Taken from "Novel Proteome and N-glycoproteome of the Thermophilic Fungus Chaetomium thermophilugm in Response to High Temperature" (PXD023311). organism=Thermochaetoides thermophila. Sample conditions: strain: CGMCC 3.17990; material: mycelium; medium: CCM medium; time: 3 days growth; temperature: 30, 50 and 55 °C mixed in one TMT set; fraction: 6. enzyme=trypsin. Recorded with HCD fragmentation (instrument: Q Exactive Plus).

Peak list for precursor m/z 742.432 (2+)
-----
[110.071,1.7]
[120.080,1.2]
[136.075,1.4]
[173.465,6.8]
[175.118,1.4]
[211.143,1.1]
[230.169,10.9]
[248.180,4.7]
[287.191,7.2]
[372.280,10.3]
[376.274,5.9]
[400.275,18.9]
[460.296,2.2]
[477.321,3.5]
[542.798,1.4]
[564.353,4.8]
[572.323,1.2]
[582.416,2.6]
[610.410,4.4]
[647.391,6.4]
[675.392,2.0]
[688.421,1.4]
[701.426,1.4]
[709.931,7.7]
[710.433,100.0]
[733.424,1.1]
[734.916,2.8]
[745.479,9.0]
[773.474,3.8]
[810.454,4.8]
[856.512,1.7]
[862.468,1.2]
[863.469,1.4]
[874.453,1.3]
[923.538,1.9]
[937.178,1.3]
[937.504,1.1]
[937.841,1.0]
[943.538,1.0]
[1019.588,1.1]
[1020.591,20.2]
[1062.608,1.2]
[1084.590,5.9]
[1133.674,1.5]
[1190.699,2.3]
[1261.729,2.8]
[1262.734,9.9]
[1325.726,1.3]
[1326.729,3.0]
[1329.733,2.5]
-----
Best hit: [TMT6plex]-GLPLYM[Oxidation]STK[TMT6plex] (0.99)
Calculated monoisotopic mass: 1482.8522 Da; Matched intensity: 79%; Protein's organism: Chaetomium thermophilum
Identified fragments:
y1	376.27
y2	477.32
y3	564.35
y5	874.45
y7	1084.59
y7(2+)	542.80
b1	287.19
b2	400.28
b4	610.41
b5	773.47
y2-NH3	460.30
y4-CH4SO	647.39
y5-CH4SO	810.45
y6-CH4SO	923.54
y7-CH4SO	1020.59
y8-CH4SO	1133.67
b6-CH4SO	856.51
b7-CH4SO	943.54
a2	372.28
a4	582.42
a5	745.48
prec-CH4SO(2+)	710.43
prec-H2O(2+)	733.42
immonium Y	136.08
cleaved tag	230.17